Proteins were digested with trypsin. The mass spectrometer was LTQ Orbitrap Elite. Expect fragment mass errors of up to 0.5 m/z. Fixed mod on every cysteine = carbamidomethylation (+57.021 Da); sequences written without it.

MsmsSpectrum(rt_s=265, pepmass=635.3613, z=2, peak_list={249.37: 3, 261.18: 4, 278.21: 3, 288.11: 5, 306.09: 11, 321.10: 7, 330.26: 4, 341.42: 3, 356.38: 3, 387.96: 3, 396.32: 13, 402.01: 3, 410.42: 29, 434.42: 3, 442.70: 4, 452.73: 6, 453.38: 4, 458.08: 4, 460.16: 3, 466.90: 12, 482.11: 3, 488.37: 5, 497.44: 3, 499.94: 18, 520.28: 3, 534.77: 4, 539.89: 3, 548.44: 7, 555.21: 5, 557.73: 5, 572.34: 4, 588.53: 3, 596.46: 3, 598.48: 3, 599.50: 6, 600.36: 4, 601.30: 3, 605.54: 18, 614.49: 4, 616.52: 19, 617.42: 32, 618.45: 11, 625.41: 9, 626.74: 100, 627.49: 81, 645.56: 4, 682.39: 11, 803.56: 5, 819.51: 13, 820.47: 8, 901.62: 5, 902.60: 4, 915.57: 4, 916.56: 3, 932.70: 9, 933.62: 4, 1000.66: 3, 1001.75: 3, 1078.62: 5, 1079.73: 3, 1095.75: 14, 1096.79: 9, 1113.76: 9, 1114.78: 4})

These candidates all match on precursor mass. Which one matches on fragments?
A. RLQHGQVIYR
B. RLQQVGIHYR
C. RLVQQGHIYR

C, sequence RLVQQGHIYR.

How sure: 0.99
Fragment ions:
y4	588.53
y5	645.56
y7	901.62
y8	1000.66
y9	1113.76
b4	497.44
b5	625.41
b6	682.39
b7	819.51
b7^2	410.42
b8	932.70
b8^2	466.90
b9	1095.75
y3-17	434.42
b8-17	915.57
b9-17	1078.62
a3	341.42
p-18^2	626.74
b7+i	820.47
b8-17+i	916.56
b8+i	933.62
b9-17+i	1079.73
b9+i	1096.79
y9+i	1114.78